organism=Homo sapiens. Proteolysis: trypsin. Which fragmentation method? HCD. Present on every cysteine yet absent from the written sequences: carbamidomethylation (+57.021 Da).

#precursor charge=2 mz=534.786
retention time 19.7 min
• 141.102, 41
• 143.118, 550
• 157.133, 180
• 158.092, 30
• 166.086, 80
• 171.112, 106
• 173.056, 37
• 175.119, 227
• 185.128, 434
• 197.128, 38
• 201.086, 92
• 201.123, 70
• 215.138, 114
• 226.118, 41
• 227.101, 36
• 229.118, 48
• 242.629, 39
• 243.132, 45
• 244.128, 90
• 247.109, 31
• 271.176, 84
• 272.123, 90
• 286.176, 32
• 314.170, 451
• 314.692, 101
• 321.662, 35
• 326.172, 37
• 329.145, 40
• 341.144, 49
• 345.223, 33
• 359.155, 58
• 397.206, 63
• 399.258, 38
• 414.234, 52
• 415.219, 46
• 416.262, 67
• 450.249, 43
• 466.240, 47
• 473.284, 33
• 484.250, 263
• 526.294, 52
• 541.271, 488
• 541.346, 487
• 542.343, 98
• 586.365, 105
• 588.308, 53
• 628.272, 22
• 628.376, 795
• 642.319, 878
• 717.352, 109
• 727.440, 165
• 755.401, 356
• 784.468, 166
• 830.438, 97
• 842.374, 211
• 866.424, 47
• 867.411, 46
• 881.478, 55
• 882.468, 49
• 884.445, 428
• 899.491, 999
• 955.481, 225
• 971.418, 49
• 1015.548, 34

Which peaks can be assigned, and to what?
175.119 y1, 484.250 y4, 541.271 y5, 642.319 y6, 321.662 y6 2+, 755.401 y7, 884.445 y8, 955.481 y9, 185.128 b2, 314.170 b3, 158.092 y1-NH3, 466.240 y4-H2O, 867.411 y8-NH3, 157.133 a2, 286.176 a3, 197.128 IT-H2O internal, 201.086 AQ(deam) internal, 215.138 IT internal, 243.132 Q(deam)I internal, 415.219 AQ(deam)IT internal

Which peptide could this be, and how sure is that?
IAQ(deam)ITGPPDR [very high, 99%]